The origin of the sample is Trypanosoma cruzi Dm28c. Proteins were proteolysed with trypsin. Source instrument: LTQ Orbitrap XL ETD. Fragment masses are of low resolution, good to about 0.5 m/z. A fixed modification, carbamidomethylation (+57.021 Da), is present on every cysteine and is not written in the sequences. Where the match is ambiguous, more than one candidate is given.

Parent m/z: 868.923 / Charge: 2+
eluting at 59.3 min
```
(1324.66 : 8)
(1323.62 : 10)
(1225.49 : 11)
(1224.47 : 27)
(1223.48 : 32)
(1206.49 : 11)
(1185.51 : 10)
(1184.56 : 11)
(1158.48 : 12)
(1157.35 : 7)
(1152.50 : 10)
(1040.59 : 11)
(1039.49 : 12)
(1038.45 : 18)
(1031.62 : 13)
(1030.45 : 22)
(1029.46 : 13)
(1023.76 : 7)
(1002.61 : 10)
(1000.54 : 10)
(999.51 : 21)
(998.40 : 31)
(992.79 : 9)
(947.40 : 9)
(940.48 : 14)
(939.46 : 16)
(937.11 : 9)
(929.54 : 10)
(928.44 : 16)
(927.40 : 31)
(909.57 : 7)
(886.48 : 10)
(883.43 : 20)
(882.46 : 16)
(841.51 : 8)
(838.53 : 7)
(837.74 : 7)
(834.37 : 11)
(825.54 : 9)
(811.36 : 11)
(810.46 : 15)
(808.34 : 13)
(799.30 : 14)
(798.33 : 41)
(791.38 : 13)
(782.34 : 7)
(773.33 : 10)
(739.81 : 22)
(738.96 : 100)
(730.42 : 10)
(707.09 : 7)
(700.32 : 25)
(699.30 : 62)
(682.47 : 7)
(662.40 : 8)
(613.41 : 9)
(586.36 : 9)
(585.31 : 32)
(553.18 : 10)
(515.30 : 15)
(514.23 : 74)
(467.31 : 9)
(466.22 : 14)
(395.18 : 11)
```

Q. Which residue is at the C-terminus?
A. The residue is arginine (R).

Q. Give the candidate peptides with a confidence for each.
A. LYFEWAEVNAPNQR - 0.99

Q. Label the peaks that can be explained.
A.
514.23: y(4)
699.30: y(6)
798.33: y(7)
1223.48: b(10)
585.31: y(5)
927.40: y(8)
998.40: y(9)
1224.47: b(10)+i
700.32: y(6)+i
999.51: y(9)+i
1038.45: b(8)
939.46: b(7)
928.44: y(8)+i
515.30: y(4)+i
810.46: b(6)
799.30: y(7)+i
1039.49: b(8)+i
1206.49: b(10)-NH3
1184.56: y(10)
1152.50: b(9)
1185.51: y(10)+i
553.18: b(4)
586.36: y(5)+i
782.34: a(6)
682.47: y(6)-NH3
909.57: y(8)-H2O